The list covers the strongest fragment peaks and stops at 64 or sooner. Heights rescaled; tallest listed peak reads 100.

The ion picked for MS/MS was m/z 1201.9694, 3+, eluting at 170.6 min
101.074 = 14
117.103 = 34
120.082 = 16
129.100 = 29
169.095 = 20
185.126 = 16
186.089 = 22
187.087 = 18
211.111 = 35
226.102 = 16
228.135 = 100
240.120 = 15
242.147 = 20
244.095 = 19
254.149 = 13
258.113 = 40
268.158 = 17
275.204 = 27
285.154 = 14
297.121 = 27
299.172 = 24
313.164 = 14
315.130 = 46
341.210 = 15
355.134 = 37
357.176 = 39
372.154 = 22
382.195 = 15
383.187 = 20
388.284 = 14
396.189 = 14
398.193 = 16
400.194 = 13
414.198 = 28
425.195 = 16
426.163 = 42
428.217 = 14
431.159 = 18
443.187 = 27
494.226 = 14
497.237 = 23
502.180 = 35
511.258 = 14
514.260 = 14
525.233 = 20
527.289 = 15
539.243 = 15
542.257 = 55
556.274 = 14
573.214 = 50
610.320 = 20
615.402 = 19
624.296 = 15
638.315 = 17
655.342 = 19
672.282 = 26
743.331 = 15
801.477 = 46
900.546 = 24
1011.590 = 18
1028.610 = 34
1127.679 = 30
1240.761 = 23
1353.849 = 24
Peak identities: y(2) +KK = 275.204, y(7) = 801.477, y(8) +V = 900.546, y(9) +Q = 1028.610, y(10) +V = 1127.679, y(11) +L = 1240.761, y(12) +L = 1353.849, b(2) +VQ = 228.135, b(3) +E = 357.176, b(5) +NA = 542.257, b(6) +L = 655.342, y(9)-NH3 = 1011.590, b(2)-NH3 = 211.111, b(5)-NH3 = 525.233, b(6)-NH3 = 638.315, a(5) = 514.260, int(VAN) = 285.154, int(ENA-H2O) = 297.121, int(NAL) = 299.172, int(ENA) = 315.130, int(QEN) = 372.154, int(QVGE) = 414.198, int(ENAL) = 428.217, int(QENA) = 443.187, imm F = 120.082
First choice: VQENALTGTATTFDDASVANMILLVQVGENLLKK
Confidence in the match: strong, 90%
Close rivals: none
Modified residues: none
Molecular formula: C157H263N41O53S
Explained intensity: 48%
Precursor neutral mass: 3602.886 Da

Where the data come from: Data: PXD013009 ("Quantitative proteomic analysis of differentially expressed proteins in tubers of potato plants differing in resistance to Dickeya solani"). Material from Solanum tuberosum was analysed. Recorded for this sample: material: tuber tissue. The protease here was trypsin. MS/MS acquired on Q Exactive.